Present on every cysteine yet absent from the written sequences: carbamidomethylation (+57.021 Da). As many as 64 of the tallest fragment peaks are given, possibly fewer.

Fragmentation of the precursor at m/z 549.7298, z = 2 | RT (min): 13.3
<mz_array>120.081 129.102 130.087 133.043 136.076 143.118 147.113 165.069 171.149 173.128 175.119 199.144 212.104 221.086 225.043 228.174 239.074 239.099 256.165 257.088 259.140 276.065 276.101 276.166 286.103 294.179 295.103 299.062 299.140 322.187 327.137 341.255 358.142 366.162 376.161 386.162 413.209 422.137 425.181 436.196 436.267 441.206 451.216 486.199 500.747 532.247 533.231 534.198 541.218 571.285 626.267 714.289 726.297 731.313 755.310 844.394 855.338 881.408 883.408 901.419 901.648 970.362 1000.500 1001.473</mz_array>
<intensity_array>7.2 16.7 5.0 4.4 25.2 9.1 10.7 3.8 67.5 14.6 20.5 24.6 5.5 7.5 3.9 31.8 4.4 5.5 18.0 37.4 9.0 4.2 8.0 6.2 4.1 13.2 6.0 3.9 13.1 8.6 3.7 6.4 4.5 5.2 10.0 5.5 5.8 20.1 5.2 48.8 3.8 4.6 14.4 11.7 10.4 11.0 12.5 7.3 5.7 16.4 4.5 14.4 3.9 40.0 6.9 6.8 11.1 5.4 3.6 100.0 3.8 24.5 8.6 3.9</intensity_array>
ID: KDECDEFR (0.90)
Calculated mass: 1097.4448 Da; Bonds covered: 5 of 7; Protein match: Serine peptidase inhibitor Kazal type 5 (SPINK5, F6W1Z1); Protein positions: 707-714; Species: Equus caballus; Observed mass: 1097.445 Da; Order taken from the database: C4-E6
Assignments: 175.119 y1, 322.187 y2, 726.297 y5, 855.338 y6, 970.362 y7, 541.218 parent-NH3^2, 120.081 immonium F, 133.043 immonium C(cam)

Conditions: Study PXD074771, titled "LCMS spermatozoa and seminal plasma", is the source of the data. The origin of the sample is Equus caballus. Experimental condition: material: spermatozoa (semen pellet). The peptides come from proteins digested with trypsin. Acquisition details: instrument Q Exactive HF, fragmentation HCD.